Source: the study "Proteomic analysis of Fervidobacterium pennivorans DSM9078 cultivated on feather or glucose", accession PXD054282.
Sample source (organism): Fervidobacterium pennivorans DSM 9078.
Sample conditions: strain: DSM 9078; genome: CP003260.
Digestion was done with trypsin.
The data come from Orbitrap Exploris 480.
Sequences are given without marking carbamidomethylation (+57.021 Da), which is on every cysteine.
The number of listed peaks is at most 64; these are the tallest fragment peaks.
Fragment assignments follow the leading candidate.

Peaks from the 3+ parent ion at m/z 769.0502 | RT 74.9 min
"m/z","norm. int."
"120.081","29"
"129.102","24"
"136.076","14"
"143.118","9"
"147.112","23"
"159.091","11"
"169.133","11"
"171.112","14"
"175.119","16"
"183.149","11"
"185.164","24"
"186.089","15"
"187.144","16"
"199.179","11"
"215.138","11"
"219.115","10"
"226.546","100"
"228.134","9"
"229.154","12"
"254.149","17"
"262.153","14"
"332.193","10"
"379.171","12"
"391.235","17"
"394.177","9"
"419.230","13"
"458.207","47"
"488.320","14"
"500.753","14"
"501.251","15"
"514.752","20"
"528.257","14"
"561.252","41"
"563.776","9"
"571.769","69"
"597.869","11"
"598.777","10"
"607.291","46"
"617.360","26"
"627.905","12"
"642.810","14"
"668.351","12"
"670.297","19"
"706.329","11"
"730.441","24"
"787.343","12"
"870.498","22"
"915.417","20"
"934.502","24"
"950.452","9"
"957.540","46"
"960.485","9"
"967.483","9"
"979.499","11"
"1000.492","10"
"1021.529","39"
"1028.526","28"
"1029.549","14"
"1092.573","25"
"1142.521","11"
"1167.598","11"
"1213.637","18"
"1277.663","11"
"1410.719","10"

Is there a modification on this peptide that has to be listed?
Yes - oxidation on M17.

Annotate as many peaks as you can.
143.118 (int(GI-CO)) | 171.112 (int(GI)) | 175.119 (y1) | 186.089 (int(NA)) | 228.134 (int(IN)) | 262.153 (y2) | 394.177 (b8++) | 458.207 (b10++) | 488.320 (y4) | 514.752 (b11++) | 561.252 (b6) | 571.769 (b12++) | 598.777 (b13-NH3++) | 607.291 (b13++) | 617.360 (y5) | 642.810 (b14++) | 706.329 (b16-NH3++) | 730.441 (y6) | 787.343 (b8) | 870.498 (y8-CH4SO) | 915.417 (b10) | 934.502 (y8) | 957.540 (y9-CH4SO) | 1021.529 (y9) | 1092.573 (y10) | 1142.521 (b12) | 1277.663 (y12)

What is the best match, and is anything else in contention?
- SAHGAHPEAGINAASGM(ox)LELLSR, probability 99%

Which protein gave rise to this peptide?
Dipeptidase, putative (Ferpe_1227, H9UCS2), residues 266 to 288.

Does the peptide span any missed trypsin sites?
None present.

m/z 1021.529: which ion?
The identity of the m/z 1021.529 peak is y9: the last 9 residues (SGMLELLSR), charge 1+.